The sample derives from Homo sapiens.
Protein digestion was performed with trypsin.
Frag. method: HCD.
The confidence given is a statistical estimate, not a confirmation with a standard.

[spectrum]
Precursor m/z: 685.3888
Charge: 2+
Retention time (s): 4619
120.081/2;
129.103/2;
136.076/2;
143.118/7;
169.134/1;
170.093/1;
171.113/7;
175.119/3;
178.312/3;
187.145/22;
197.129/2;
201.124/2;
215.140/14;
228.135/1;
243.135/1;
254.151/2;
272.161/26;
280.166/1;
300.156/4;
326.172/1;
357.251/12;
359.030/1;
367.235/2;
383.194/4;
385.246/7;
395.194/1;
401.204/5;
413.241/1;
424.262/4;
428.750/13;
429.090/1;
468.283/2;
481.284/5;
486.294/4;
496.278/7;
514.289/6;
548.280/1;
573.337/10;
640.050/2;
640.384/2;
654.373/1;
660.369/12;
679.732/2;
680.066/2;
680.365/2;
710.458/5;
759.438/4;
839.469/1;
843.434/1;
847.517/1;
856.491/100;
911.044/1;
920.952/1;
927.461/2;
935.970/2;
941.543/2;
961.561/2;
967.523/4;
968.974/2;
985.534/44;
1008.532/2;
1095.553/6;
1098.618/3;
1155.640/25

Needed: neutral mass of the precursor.
Using (m/z − 1.00728) × 2, the mass is 1368.763 Da.

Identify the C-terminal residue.
R, arginine.

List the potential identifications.
  TLGIEPVSPTSLR, confident

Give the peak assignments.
[(856.491, "y8"), (985.534, "y9"), (272.161, "b3"), (1155.640, "y11"), (187.145, "a2"), (215.140, "b2"), (428.750, "y8²⁺"), (357.251, "a4"), (660.369, "y6"), (573.337, "y5"), (496.278, "b5-H2O"), (385.246, "b4"), (171.113, "internal LG"), (143.118, "internal LG-CO"), (514.289, "b5"), (759.438, "y7"), (486.294, "a5"), (967.523, "y9-H2O"), (300.156, "internal GIE"), (1098.618, "y10"), (175.119, "y1"), (254.151, "b3-H2O"), (201.124, "internal SL"), (197.129, "b2-H2O"), (367.235, "b4-H2O"), (839.469, "y8-NH3"), (326.172, "internal EPV"), (243.135, "internal IE"), (413.241, "internal LGIE")]

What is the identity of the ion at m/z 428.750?
Assignment for m/z 428.750: y8²⁺, i.e. the last 8 residues (PVSPTSLR), charge 2+.